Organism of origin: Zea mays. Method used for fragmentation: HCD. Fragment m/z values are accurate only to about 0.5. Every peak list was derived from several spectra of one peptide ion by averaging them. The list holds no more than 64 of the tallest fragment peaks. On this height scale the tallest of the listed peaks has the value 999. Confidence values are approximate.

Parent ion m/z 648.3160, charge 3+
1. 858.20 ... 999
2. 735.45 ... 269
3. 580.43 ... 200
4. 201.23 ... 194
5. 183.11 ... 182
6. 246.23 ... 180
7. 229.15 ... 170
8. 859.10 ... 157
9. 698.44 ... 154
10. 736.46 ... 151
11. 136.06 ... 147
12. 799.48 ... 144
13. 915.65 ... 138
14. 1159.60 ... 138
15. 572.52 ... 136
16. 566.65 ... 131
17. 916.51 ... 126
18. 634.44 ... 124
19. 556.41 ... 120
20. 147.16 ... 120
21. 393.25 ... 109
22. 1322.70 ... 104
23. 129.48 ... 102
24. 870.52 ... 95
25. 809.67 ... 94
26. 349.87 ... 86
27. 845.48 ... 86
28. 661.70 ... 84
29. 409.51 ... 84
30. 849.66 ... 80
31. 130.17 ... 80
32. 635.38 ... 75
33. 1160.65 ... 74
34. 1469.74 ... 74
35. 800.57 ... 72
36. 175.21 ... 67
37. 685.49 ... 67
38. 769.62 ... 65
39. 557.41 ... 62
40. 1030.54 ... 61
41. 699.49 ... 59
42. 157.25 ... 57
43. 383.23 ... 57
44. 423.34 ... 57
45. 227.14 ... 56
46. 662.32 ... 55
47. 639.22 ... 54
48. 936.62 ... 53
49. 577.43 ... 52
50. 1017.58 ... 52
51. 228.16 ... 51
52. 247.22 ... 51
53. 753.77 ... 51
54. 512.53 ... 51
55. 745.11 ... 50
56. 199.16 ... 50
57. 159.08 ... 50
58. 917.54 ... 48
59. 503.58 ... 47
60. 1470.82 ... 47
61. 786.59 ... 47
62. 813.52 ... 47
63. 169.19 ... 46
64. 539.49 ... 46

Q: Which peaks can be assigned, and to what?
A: 147.16 (y1 +K), 246.23 (y2 +V), 393.25 (y3 +F), 556.41 (y4 +Y), 799.48 (y6 +NE), 870.52 (y7 +A), 1017.58 (y8 +F), 745.11 (y11++ +RWE), 809.67 (y12++ +E), 858.20 (y13++ +P), 915.65 (y14++ +D), 229.15 (b2 +ID), 849.66 (b13++), 130.17 (y1-NH3), 201.23 (a2), 572.52 (y13+++ or b9++), 136.06 (Imm-Y), 159.08 (Imm-W)

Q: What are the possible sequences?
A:
1. IDPERWEFANEYFVK: 0.99

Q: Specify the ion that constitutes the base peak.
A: The peak at m/z 858.20 comes from y13++, that is, the last 13 residues (PERWEFANEYFVK), charge 2+.